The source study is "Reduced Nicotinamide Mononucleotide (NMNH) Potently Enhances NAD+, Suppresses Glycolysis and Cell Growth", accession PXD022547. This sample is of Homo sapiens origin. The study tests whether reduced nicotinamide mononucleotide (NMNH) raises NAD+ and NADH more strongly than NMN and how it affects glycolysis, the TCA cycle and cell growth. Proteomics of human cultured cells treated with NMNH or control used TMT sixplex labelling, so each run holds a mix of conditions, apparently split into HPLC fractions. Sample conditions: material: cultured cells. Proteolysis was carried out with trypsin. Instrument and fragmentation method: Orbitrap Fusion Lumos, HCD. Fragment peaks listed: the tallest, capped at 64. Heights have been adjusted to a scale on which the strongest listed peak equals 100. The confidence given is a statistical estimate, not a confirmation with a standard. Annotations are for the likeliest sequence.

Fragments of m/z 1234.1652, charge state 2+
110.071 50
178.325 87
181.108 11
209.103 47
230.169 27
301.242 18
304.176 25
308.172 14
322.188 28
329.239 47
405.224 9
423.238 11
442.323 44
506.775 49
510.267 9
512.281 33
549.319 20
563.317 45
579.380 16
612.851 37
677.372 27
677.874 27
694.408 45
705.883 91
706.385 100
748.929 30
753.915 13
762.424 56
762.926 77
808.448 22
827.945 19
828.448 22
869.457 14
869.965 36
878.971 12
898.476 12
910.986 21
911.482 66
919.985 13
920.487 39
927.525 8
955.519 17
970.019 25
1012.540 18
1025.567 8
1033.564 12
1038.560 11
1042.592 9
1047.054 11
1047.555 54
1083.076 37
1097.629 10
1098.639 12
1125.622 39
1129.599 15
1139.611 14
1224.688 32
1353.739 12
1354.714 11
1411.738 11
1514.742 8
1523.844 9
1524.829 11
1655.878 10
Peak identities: y5 at 512.281, b1 at 329.239, b2 at 442.323, b3 at 579.380, b4 at 694.408, b5 at 808.448, b6 at 955.519, b7 at 1012.540, b8 at 1125.622, b9 at 1224.688, b10 at 1353.739, b10²⁺ at 677.372, b11²⁺ at 705.883, b12 at 1523.844, b12²⁺ at 762.424, b13²⁺ at 827.945, b17²⁺ at 1047.054, b12-NH3²⁺ at 753.915, b14-H2O²⁺ at 869.457, b15-H2O²⁺ at 919.985, b15-NH3²⁺ at 920.487, b16-NH3²⁺ at 970.019, a1 at 301.242, a6 at 927.525, a8 at 1097.629, internal HA-CO at 181.108, internal HA at 209.103, internal VHA at 308.172, internal HAI at 322.188, internal HAIT at 423.238, imm. H at 110.071, whole tag at 230.169, b10²⁺ M+1 at 677.874, b11²⁺ M+1 at 706.385, b12²⁺ M+1 at 762.926, b13²⁺ M+1 at 828.448, a8 M+1 at 1098.639
Proposed peptides:
* [TMT6plex]-VIHDNFGIVEGLMTTVHAITA, 99%
Modifications: a TMT 6/10/11-plex tag on the N-terminus
Monoisotopic mass: 2466.3144 Da
Backbone bonds with an ion: 15 of 20
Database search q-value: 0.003
From protein: Glyceraldehyde-3-phosphate dehydrogenase (GAPDH, P04406)
Species: Homo sapiens
Precursor neutral mass: 2466.316 Da
Termini: one end was not made by the enzyme
Residues whose order the peaks leave open: T14-V16, A18-A21